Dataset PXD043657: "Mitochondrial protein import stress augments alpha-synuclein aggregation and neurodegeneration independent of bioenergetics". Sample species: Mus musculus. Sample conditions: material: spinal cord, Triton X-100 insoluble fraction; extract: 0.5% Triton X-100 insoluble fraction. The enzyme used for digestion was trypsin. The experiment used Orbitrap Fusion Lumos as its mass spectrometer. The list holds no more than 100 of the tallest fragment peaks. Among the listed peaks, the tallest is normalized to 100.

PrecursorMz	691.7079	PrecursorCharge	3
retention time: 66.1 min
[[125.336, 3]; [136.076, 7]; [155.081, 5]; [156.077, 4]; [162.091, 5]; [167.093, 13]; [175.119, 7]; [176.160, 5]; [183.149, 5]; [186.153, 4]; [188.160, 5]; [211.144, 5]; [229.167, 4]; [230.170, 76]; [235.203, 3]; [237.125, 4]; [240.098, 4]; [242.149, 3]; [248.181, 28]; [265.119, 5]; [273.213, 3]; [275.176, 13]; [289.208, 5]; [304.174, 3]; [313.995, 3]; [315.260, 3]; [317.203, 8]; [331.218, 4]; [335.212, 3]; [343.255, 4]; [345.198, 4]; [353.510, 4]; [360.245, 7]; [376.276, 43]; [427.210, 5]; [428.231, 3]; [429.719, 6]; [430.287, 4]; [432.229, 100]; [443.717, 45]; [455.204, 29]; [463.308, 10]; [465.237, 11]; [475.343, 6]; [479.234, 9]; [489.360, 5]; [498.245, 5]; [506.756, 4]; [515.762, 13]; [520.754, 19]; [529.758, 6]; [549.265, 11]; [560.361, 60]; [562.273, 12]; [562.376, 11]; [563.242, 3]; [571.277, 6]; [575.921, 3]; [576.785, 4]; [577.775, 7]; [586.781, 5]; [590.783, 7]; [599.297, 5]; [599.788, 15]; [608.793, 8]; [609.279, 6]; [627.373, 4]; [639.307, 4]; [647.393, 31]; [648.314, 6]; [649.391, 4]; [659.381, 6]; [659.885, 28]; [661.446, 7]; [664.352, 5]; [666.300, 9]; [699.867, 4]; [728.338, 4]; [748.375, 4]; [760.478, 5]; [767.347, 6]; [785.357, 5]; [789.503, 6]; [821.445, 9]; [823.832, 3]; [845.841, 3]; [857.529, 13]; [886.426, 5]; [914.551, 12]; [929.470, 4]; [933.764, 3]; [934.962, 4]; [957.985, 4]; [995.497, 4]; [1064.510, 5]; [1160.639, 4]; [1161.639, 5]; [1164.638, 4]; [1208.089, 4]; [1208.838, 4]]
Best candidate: [TMT6plex]-SDPYH[Carbamidomethyl]ATTGPLSPSK[TMT6plex], moderate
Measured neutral mass: 2072.102 Da
Fragment matches: Imm-Y (136.08), internal GP (155.08), internal PL-28 (183.15), internal PL (211.14), intact tag (230.17), a1 (289.21), b1 (317.20), y1 (376.28), b2 (432.23), b5^2 (443.72), internal PYH[Carbamidomethyl] (455.20), y2 (463.31), b6^2 (479.23), b7-18^2 (520.75), b7^2 (529.76), y3 (560.36), b8-18^2 (571.28), b9-18^2 (599.79), b9^2 (608.79), y4 (647.39), b10-18^2 (648.31), internal PYH[Carbamidomethyl]ATT (728.34), b12-18^2 (748.38), y5 (760.48), y13^2 (821.45), y6 (857.53), b5 (886.43), y7 (914.55)